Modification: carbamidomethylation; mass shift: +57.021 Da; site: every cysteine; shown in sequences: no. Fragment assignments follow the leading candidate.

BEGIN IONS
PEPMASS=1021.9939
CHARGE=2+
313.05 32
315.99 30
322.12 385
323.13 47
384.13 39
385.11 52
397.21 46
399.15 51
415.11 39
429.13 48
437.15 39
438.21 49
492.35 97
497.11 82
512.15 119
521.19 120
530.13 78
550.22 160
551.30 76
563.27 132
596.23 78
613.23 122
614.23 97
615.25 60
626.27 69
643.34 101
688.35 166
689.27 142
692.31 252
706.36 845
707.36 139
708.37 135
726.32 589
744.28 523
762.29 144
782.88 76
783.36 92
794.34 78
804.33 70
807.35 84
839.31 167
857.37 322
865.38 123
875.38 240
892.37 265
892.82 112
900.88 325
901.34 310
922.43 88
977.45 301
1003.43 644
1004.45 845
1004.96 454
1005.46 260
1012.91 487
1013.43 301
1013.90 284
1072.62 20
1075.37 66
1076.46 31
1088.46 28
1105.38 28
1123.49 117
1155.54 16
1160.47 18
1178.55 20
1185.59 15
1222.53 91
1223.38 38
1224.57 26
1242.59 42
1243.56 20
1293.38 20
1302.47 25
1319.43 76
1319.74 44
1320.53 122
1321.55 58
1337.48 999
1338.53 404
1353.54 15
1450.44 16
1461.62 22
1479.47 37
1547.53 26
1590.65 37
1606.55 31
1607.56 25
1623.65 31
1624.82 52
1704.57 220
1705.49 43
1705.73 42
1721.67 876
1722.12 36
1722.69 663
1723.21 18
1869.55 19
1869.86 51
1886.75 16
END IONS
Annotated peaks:
322.12	y2
437.15	y3
688.35	y5-H2O
706.36	y5
707.36	y5+i
783.36	b8-H2O
804.33	y6-NH3
857.37	y14(2+)
900.88	y15(2+)
1012.91	prec-H2O(2+)
1075.37	b10
1076.46	b10+i
1088.46	y8-NH3
1105.38	y8
1222.53	b11
1223.38	b11+i
1242.59	y9
1243.56	y9+i
1319.43	b12-H2O
1320.53	b12-NH3
1321.55	b12-NH3+i
1337.48	b12
1338.53	b12+i
1606.55	b14
1607.56	b14+i
1624.82	y13-H2O
1704.57	b15-NH3
1705.49	b15-NH3+i
1721.67	b15
Call: IESAGTQNHHFDLRDFR (0.99)
Mods: none
Chemical formula: C88H131N29O28
Calculated monoisotopic mass: 2041.9718 Da
Share of listed intensity explained: 39%
Bonds covered: 9 of 16
Taxon: Acidithiobacillus caldus
Precursor neutral mass: 2041.973 Da
Order not fixed by the main ion series: I1-E2, A4-N8, L13-R14, F16-R17

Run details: Organism of origin: Acidithiobacillus caldus. Proteolysis was carried out with trypsin. What were the spectra measured on? LTQ Orbitrap Elite. Fragment tolerance: 0.5 m/z.